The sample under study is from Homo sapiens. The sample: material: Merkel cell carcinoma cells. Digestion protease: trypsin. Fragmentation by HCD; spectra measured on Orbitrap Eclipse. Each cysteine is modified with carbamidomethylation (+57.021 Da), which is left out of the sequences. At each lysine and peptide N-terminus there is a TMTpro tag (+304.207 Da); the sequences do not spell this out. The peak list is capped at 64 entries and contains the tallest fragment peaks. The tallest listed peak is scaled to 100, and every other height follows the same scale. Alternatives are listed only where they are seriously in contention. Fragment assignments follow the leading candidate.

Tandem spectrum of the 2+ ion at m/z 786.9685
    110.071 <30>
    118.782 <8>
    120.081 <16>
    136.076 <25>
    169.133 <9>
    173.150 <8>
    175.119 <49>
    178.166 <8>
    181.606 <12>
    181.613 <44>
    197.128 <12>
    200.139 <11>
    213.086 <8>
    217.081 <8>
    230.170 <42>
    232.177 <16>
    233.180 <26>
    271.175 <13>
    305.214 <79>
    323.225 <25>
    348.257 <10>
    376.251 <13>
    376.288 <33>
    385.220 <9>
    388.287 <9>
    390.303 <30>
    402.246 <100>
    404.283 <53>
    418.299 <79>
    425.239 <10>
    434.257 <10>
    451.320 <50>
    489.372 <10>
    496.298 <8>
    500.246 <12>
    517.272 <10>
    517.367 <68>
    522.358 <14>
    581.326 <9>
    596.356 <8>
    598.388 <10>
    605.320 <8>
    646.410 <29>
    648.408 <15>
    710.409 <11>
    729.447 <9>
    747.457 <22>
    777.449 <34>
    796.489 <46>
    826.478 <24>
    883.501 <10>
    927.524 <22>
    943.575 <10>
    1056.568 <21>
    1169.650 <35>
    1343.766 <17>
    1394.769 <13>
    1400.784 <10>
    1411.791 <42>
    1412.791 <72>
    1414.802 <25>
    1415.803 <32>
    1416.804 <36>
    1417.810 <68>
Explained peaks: 175.119 y1, 402.246 y3, 517.272 y4, 826.478 y7, 927.524 y8, 1056.568 y9, 1169.650 y10, 404.283 b1, 517.367 b2, 646.410 b3, 747.457 b4, 943.575 b6, 271.175 y2-NH3, 385.220 y3-NH3, 500.246 y4-NH3, 729.447 b4-H2O, 376.288 a1, 489.372 a2, 425.239 PVID internal, 305.214 cleaved tag
Candidate: VLETPVIDNIR
Confidence in the match: very high
Runners-up: nothing close
Formula: C64[13C]7H122N16[15N]2O21; Theoretical neutral mass: 1571.9207 Da; Precursor mass error: +1.1 ppm; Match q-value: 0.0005; Neutral mass: 1571.922 Da; Residues the ladder does not order: P5-V6, N9-I10